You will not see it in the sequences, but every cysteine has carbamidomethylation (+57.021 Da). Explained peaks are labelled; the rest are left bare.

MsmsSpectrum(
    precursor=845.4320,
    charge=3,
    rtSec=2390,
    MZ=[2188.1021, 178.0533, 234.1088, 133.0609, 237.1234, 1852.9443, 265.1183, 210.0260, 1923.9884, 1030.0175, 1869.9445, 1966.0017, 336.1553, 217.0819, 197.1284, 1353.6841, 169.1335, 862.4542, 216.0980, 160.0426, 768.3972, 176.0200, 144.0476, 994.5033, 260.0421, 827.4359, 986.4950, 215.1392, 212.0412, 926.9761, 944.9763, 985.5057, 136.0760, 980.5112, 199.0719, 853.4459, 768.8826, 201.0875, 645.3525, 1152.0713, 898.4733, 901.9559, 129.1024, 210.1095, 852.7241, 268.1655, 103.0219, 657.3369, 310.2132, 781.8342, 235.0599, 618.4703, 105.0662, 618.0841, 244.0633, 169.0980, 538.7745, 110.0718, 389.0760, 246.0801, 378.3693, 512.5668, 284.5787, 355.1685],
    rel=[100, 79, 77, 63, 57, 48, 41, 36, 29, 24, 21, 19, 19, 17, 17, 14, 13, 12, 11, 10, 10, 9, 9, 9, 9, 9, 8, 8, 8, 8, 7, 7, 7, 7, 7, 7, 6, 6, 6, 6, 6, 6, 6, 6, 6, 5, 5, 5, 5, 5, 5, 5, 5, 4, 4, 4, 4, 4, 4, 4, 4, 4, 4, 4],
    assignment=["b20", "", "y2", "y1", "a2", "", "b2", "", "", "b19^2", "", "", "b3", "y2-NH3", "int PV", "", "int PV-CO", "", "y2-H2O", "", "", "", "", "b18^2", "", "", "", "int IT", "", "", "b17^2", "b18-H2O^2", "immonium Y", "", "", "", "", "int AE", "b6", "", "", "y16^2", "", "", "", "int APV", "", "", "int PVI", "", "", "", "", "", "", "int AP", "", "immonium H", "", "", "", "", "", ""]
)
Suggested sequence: TYAPVISAEKAYHEQLSVAEITN
Assignment confidence: fairly high, 90%
Modifications: none | Formula: C113H176N28O38 | Monoisotopic mass: 2533.2700 Da | Bonds covered: 10 of 22

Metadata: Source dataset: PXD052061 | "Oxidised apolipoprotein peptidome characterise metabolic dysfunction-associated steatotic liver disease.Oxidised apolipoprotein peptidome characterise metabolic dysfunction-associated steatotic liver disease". Sampled organism(s): Homo sapiens. Recorded for this sample: material: serum. The spectra come from peptides that were not subjected to protease digestion. The mass spectrometer used for acquisition was Q Exactive.